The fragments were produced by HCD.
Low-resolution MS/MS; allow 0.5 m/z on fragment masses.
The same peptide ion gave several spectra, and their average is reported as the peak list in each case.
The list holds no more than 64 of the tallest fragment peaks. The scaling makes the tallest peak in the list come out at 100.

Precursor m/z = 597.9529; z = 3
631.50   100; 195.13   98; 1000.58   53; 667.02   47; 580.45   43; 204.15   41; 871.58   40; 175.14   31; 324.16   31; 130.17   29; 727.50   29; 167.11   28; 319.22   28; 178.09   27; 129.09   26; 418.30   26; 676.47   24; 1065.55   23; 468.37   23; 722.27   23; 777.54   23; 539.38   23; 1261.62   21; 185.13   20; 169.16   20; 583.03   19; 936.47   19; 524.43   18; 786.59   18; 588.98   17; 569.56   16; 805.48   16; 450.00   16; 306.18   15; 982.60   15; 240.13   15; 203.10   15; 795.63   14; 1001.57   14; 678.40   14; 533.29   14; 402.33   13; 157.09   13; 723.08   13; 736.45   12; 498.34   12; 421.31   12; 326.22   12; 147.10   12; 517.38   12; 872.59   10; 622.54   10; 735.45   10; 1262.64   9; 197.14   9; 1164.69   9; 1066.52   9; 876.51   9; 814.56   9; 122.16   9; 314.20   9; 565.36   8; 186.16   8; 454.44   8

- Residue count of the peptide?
  The peptide is 15 residues long.

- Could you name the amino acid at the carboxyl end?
  That is arginine (R).

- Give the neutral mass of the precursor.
  Take the m/z, subtract 1.00728, multiply what remains by 3, and you get 1790.837 Da.

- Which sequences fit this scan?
  TTEQAPVEMEHHNLR [0.99]

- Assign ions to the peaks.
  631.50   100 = y10^2; 195.13   98 = none; 1000.58   53 = none; 667.02   47 = y11^2; 580.45   43 = none; 204.15   41 = none; 871.58   40 = none; 175.14   31 = y1; 324.16   31 = none; 130.17   29 = none; 727.50   29 = b7; 167.11   28 = none; 319.22   28 = none; 178.09   27 = none; 129.09   26 = none; 418.30   26 = none; 676.47   24 = y5; 1065.55   23 = y8; 468.37   23 = none; 722.27   23 = none; 777.54   23 = none; 539.38   23 = y4; 1261.62   21 = y10; 185.13   20 = b2-18; 169.16   20 = none; 583.03   19 = y9^2; 936.47   19 = y7; 524.43   18 = y8-18^2; 786.59   18 = y13-18^2; 588.98   17 = none; 569.56   16 = none; 805.48   16 = y6; 450.00   16 = none; 306.18   15 = none; 982.60   15 = none; 240.13   15 = none; 203.10   15 = b2; 795.63   14 = y13^2; 1001.57   14 = none; 678.40   14 = none; 533.29   14 = y8^2; 402.33   13 = y3; 157.09   13 = none; 723.08   13 = none; 736.45   12 = none; 498.34   12 = none; 421.31   12 = none; 326.22   12 = none; 147.10   12 = none; 517.38   12 = none; 872.59   10 = none; 622.54   10 = y10-18^2; 735.45   10 = none; 1262.64   9 = y10 M+1; 197.14   9 = none; 1164.69   9 = y9; 1066.52   9 = y8 M+1; 876.51   9 = none; 814.56   9 = none; 122.16   9 = none; 314.20   9 = b3-18; 565.36   8 = none; 186.16   8 = none; 454.44   8 = none

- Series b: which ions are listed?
  b2 and b7.